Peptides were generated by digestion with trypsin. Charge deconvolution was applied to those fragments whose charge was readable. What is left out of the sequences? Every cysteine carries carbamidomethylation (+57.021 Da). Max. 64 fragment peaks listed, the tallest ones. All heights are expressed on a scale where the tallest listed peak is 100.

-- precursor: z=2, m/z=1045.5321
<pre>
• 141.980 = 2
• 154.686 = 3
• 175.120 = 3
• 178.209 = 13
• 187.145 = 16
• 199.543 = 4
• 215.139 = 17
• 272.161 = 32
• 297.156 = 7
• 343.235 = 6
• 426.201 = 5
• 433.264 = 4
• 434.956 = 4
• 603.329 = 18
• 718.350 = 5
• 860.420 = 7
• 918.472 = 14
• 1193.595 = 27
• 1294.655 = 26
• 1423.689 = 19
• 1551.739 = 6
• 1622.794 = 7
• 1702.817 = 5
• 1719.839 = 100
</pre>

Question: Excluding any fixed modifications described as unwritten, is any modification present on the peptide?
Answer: Negative.

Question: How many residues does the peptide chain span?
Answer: 18 residues in total.

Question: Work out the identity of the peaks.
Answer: 175.120 = y1 +R, 603.329 = y4 +LWE, 718.350 = y5 +D, 918.472 = y7 +TV, 1193.595 = y9 +FQ, 1294.655 = y10 +T, 1423.689 = y11 +E, 1551.739 = y12 +Q, 1622.794 = y13 +A, 1719.839 = y14 +P, 860.420 = y14(2+), 215.139 = b2 +TL, 272.161 = b3 +G, 1702.817 = y14-NH3, 187.145 = a2, 297.156 = internal-PAQ, 426.201 = internal-PAQE

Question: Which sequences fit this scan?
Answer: TLGVPAQETFQTVDLWER 99%